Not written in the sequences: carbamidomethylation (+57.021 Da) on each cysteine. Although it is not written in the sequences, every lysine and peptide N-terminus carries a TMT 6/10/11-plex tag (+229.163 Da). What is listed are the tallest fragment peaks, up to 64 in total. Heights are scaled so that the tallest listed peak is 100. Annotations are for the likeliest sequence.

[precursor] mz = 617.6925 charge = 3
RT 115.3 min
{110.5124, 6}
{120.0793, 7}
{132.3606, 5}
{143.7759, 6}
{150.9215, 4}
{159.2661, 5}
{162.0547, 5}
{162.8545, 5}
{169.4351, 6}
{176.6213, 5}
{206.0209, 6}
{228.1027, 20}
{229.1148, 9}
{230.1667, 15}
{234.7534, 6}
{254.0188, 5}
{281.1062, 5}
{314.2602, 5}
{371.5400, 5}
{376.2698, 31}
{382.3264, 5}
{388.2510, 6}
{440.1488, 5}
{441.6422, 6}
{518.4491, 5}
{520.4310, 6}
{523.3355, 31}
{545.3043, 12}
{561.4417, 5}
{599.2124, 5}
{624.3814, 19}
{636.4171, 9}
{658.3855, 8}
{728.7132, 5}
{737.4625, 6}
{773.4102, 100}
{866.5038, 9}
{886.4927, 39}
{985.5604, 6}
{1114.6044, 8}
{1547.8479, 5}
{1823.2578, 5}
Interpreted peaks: 376.2698 [y1 +K] | 523.3355 [y2 +F] | 624.3814 [y3 +T] | 737.4625 [y4 +L] | 866.5038 [y5 +E] | 545.3043 [b3 +DVT] | 658.3855 [b4 +L] | 773.4102 [b5 +D] | 886.4927 [b6 +L] | 985.5604 [b7 +V] | 1114.6044 [b8 +E] | 229.1148 [internal-LD] | 120.0793 [imm. F] | 230.1667 [intact tag]
Peptide call: DVTLDLVELTFK [99%]
Precursor error: -13.5 ppm; Explained intensity: 64%; Bond coverage: 9 of 11; Protein match: GATOR1 complex protein DEPDC5 (Depdc5, P61460); Protein positions: 94-105; Precursor neutral mass: 1850.056 Da; Residues whose order the peaks leave open: D1-T3

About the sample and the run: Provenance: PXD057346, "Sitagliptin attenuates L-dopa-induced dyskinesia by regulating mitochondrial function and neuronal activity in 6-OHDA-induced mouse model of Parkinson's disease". Sample organism: Mus musculus. Digestion protease: trypsin. Instrument: Orbitrap Exploris 240; fragmentation: HCD.